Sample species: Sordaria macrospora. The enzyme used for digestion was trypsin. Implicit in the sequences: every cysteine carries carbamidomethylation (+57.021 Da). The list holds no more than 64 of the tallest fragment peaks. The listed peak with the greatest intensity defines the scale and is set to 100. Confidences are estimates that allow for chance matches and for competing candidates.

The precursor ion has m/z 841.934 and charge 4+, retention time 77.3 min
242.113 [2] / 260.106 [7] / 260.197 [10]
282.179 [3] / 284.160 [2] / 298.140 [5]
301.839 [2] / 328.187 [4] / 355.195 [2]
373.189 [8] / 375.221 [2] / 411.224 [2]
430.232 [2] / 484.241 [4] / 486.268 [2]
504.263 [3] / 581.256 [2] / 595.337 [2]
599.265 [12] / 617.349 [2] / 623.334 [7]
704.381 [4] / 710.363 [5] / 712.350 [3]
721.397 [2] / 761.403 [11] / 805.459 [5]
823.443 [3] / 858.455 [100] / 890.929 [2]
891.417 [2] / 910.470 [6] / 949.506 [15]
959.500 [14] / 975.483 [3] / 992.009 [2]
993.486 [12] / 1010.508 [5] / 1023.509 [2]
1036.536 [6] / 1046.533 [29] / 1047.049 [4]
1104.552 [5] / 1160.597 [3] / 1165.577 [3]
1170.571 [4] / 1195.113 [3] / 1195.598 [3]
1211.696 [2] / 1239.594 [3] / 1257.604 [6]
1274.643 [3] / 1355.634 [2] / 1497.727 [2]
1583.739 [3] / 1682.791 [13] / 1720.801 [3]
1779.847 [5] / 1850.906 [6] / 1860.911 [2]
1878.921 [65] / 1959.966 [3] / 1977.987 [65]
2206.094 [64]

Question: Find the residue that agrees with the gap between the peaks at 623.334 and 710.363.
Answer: gap=87.029; residue=serine (S); residue mass=87.032

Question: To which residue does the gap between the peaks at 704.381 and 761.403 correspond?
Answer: The match is glycine (G): gap 57.022, residue mass 57.021.

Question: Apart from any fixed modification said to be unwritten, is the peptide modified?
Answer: No reportable modification.

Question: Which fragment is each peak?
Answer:
ion	m/z
y2 +LK	260.197
y3 +D	375.221
y4 +E	504.263
y5 +L	617.349
y6 +S	704.381
y7 +G	761.403
y8 +P	858.455
y9 +T	959.500
y10 +S	1046.533
y12 +DL	1274.643
b2 +VC	260.106
b3 +I	373.189
b4 +I	486.268
b5 +H	623.334
b6 +S	710.363
b7 +L	823.443
b8 +S	910.470
b10 +ME	1170.571
b11 +S	1257.604
b15	1682.791
b16 +P	1779.847
b17 +V	1878.921
b18 +V	1977.987
b20 +ID	2206.094
b9-H2O	1023.509
b11-H2O	1239.594
b17-H2O	1860.911
b18-H2O	1959.966
a5	595.337
int. SPG	242.113
int. VID	328.187
int. PGSL	355.195
int. DPVV	411.224
int. PGSLE	484.241
int. PGSLED	599.265

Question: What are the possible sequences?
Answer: VCIIHSLSMESPGRDPVVIDLSTPGSLEDLK
How sure: very high

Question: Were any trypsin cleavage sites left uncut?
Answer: The missed-cleavage count is 1, with no cut after R14.

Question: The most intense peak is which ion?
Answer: It is y8 at m/z 858.455: the last 8 residues (PGSLEDLK), charge 1+.

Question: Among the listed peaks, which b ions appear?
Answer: b2, b3, b4, b5, b6, b7, b8, b10, b11, b15, b16, b17, b18 and b20.

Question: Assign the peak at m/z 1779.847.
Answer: The peak at m/z 1779.847 is assigned to b16, which represents the first 16 residues (VCIIHSLSMESPGRDP), charge 1+.